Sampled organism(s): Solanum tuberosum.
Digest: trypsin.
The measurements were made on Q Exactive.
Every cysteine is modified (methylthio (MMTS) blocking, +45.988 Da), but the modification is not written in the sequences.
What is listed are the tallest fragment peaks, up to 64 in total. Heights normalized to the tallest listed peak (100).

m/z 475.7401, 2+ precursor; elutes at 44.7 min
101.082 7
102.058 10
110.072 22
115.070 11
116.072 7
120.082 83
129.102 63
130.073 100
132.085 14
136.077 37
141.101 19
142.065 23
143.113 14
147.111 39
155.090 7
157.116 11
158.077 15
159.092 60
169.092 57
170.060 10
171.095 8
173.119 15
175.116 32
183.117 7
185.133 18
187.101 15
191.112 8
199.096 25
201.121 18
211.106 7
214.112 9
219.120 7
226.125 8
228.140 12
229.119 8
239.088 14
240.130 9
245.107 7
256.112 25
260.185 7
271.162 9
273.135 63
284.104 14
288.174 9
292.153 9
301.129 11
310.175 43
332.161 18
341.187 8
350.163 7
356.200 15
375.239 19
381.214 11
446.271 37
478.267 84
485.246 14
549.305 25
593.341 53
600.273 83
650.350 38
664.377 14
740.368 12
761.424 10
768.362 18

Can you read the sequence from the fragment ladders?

The precursor is at m/z 475.7401, its charge is 2+, and its neutral mass is 949.466 Da.

y ladder as read from the C-terminus, with water plus a proton (19.018) as the base:
y1 147.111: +128.093 = K
y2 310.175: +163.064 = Y
y3 381.214: +71.039 = A
y4 478.267: +97.053 = P
y5 549.305: +71.038 = A
y6 650.350: +101.045 = T
MH+ exceeds the last y ion by 300.12, corresponding to a gap (could be H + Y, or N + W, in either order)

Result: (300.12 Da)TAPAYK, incomplete where a mass is shown.

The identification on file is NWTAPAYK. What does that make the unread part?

Gap 300.12 -> NW (300.122)
The peptide's calculated mass is 949.466 Da.

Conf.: 99%
Ions assigned: 147.111 [y1], 310.175 [y2], 381.214 [y3], 478.267 [y4], 549.305 [y5], 650.350 [y6], 301.129 [b2], 129.102 [y1-H2O], 284.104 [b2-NH3], 273.135 [a2], 332.161 [int PAY], 136.077 [imm(Y)], 159.092 [imm(W)]